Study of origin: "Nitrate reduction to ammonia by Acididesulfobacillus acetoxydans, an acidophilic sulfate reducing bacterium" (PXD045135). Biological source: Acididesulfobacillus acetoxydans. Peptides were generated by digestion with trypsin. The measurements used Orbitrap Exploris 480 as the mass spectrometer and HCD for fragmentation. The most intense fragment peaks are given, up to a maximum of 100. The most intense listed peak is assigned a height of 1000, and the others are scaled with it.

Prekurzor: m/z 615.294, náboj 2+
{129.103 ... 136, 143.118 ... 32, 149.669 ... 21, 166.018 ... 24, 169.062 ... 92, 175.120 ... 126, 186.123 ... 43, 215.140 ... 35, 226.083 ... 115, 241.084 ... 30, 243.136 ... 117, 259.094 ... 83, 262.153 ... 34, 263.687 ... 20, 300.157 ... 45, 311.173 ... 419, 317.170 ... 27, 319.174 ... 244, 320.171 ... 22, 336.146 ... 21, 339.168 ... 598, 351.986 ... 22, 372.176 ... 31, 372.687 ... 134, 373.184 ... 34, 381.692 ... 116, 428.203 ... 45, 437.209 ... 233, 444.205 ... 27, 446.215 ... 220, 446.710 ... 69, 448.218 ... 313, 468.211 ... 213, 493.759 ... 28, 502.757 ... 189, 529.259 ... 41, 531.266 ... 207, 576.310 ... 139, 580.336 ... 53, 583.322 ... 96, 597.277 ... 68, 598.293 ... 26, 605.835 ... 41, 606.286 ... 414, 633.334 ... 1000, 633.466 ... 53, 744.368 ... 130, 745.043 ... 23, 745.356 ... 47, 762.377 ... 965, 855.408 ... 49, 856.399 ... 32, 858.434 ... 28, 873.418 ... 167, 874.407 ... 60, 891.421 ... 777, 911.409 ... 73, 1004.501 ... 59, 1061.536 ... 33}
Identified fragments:
y1	175.12
y2	262.15
y3	319.17
y4	448.22
y5	576.31
y6	633.33
y6^2+	317.17
y7	762.38
y7^2+	381.69
y8	891.42
y8^2+	446.22
y9	1004.50
y9^2+	502.76
y10	1061.54
y10^2+	531.27
b2	169.06
b3	226.08
b4	339.17
b5	468.21
b9	911.41
y7-H2O	744.37
y7-NH3	745.36
y7-H2O^2+	372.69
y7-NH3^2+	373.18
y8-H2O	873.42
y8-H2O^2+	437.21
a4	311.17
parent-H2O^2+	606.29
int(GK)	186.12
int(LE-CO)	215.14
int(EE-H2O)	241.08
int(LE)	243.14
int(EE)	259.09
int(GLE)	300.16
int(LEE)	372.18
Call: AN[Ammonia-loss]GLEEGKEGSR 75%
Precursor neutral mass: 1228.573 Da